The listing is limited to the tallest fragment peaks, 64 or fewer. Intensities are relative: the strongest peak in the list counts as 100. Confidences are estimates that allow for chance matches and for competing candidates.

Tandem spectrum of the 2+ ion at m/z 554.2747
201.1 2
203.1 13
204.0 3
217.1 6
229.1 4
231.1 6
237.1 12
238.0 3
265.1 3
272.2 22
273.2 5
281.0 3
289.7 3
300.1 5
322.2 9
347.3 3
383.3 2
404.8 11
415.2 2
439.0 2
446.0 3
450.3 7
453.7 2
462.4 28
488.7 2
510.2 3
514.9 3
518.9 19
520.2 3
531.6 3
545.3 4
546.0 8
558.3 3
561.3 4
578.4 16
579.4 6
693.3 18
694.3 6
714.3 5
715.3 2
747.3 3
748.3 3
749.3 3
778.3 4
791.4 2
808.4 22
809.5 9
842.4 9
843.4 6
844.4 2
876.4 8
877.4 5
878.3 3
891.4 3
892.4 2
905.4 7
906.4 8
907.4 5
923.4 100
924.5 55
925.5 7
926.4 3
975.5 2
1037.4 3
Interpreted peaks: a3 272.2; y4++ 289.7; b3 300.1; y2 322.2; y6++ 404.8; b4 415.2; y3 450.3; y7++ 462.4; y8++ 518.9; precursor-H2O++ 545.3; y4-NH3 561.3; y4 578.4; y4 isotope 579.4; y5 693.3; y5 isotope 694.3; y6-NH3 791.4; y6 808.4; y6 isotope 809.5; y7-NH3 906.4; y7-NH3 isotope 907.4; y7 923.4; y7 isotope 924.5
Best candidate: AIDDDQKFR (99%)
Mods: none | Monoisotopic mass: 1106.5356 Da | Precursor mass error: -0.7 ppm | Backbone bonds with an ion: 7 of 8 | Precursor neutral mass: 1106.535 Da | Order not fixed by the main ion series: F8-R9

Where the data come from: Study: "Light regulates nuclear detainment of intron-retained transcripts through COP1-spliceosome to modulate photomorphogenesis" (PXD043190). Origin (species): Arabidopsis thaliana. Recorded for this sample: genotype: DCS5 overexpression (YFP tag); treatment: immunoprecipitation bait DCS5 (YFP tag). Proteins were subjected to digestion with trypsin. For these measurements the instrument was Orbitrap Fusion and fragmentation was done by HCD. Fragment m/z values are accurate only to about 0.5.